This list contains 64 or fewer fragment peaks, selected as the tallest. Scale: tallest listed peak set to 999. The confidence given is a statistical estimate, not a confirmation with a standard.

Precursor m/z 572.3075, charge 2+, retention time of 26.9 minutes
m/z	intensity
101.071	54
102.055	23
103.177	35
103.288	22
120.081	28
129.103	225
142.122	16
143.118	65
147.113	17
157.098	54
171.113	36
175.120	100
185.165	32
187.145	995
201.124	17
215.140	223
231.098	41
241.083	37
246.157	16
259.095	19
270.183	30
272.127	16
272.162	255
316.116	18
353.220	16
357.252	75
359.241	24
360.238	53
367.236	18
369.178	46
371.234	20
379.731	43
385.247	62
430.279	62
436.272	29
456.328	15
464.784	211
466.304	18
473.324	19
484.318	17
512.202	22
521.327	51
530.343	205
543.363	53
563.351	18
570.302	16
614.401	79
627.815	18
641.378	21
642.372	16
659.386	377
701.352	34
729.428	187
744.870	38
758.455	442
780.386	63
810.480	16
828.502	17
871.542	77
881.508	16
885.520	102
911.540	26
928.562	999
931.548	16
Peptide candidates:
1. EEGVDALALAR (prob. 90%)
Calculated monoisotopic mass: 1142.5932 Da; Matched intensity: 14%; Bond coverage: 9 of 10; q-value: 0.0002; Protein: Cysteine--tRNA ligase (cysS, A0A1M6G3N2); Position in protein: 79-89; Order not fixed by the main ion series: none
Fragment ions: {"175.120": "y(1) +R", "246.157": "y(2) +A", "359.241": "y(3) +L", "430.279": "y(4) +A", "543.363": "y(5) +L", "614.401": "y(6) +A", "729.428": "y(7) +D", "828.502": "y(8) +V", "885.520": "y(9) +G", "259.095": "b(2) +EE", "316.116": "b(3) +G", "810.480": "y(8)-H2O", "241.083": "b(2)-H2O", "512.202": "b(5)-H2O", "102.055": "a(1)", "231.098": "a(2)"}

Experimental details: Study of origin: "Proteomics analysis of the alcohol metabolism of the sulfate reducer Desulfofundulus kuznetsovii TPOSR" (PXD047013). This sample is of Desulfofundulus sp. TPOSR origin. Conditions of this sample: strain: TPOSR (DSM 110707); genome: GCF_011393055.1; material: cells; treatment: lactate (20 mM) as electron donor; time: mid-exponential phase. The enzyme used for digestion was trypsin. MS instrument: Orbitrap Exploris 480 | fragmentation: HCD.